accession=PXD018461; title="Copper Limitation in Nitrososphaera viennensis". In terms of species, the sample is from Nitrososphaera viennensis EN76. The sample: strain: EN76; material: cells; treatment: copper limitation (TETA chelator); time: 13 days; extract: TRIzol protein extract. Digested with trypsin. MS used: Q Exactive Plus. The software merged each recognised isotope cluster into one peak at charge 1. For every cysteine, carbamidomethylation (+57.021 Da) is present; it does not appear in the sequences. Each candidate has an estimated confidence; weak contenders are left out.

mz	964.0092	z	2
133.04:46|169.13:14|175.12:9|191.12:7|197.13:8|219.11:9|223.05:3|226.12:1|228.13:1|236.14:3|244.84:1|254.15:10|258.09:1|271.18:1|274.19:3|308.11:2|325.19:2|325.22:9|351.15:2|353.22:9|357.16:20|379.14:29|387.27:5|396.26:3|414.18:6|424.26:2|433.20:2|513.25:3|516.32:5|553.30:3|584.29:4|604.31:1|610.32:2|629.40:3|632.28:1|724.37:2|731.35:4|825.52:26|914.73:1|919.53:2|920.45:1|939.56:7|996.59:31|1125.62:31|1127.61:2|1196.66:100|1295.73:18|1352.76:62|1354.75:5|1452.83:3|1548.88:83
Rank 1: AFCPVGVAEGNPVLELVR
Conf.: 99%
Calculated mass: 1926.0033 Da | Matched intensity: 91% | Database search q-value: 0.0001 | Source protein: tyrosine--tRNA ligase (tyrS, A0A060HNQ5) | Protein's organism: Nitrososphaera viennensis | Residues whose order the peaks leave open: A1-F2, P4-V5, P12-V13
Labelled peaks: {"1196.66": "y11+", "1548.88": "y15+", "1352.76": "y13+", "133.04": "immonium C(cam)", "1125.62": "y10+", "996.59": "y9+", "379.14": "b3+", "825.52": "y7+", "357.16": "internal CPV", "1295.73": "y12+", "169.13": "internal PV-CO", "254.15": "internal PVG", "175.12": "y1+", "219.11": "b2+", "353.22": "internal PVGV", "197.13": "internal PV", "191.12": "a2+", "939.56": "y8+", "414.18": "internal CPVG", "387.27": "y3+", "516.32": "y4+", "731.35": "b7+", "629.40": "y5+", "553.30": "internal PVGVAE", "274.19": "y2+", "308.11": "internal FC", "351.15": "a3+", "424.26": "internal NPVL", "632.28": "b6+", "258.09": "internal CP", "228.13": "internal GVA"}